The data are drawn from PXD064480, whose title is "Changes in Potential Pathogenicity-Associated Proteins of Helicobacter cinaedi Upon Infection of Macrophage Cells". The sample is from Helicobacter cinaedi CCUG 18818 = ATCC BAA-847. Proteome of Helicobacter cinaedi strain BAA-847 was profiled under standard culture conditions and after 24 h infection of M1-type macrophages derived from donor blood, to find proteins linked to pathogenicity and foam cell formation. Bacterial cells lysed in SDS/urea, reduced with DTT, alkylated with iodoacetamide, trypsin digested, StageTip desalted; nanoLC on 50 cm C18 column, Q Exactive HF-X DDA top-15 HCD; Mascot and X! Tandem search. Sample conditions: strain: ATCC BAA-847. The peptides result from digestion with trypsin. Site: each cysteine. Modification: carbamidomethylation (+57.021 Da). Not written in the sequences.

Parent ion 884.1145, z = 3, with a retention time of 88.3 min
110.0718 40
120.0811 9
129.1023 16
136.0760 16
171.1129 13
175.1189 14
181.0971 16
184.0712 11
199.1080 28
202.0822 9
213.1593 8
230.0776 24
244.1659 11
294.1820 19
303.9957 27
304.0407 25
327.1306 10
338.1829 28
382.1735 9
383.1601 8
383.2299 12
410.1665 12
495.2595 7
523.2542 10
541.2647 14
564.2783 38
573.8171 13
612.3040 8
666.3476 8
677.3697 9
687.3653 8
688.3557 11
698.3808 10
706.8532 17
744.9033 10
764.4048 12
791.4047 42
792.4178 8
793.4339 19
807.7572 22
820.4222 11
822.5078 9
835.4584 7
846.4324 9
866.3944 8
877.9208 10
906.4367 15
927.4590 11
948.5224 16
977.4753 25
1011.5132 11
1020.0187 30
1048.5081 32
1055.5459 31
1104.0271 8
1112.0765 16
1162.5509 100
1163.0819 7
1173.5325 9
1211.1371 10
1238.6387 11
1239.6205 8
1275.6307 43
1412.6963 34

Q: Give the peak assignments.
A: 175.1189 (y1) | 338.1829 (y2) | 564.2783 (y4) | 677.3697 (y5) | 791.4047 (y6) | 906.4367 (y7) | 977.4753 (y8) | 1048.5081 (y9) | 1162.5509 (y10) | 1275.6307 (y11) | 1412.6963 (y12) | 706.8532 (y12++) | 820.4222 (y14++) | 877.9208 (y15++) | 927.4590 (y16++) | 1020.0187 (y18++) | 1055.5459 (y19++) | 1112.0765 (y20++) | 1211.1371 (y22++) | 807.7572 (y22+++) | 230.0776 (b2) | 327.1306 (b3) | 541.2647 (b5) | 612.3040 (b6) | 1011.5132 (b10) | 1238.6387 (b12) | 688.3557 (b13++) | 744.9033 (b14++) | 410.1665 (b4-H2O) | 523.2542 (b5-H2O) | 202.0822 (a2) | 171.1129 (int. PT-CO) | 181.0971 (int. PT-H2O) | 199.1080 (int. PT) | 383.2299 (int. PTLA) | 110.0718 (imm H) | 136.0760 (imm Y)

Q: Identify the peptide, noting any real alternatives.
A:
- NDPTLAGKVDNIHINAADNLPEYR [99%]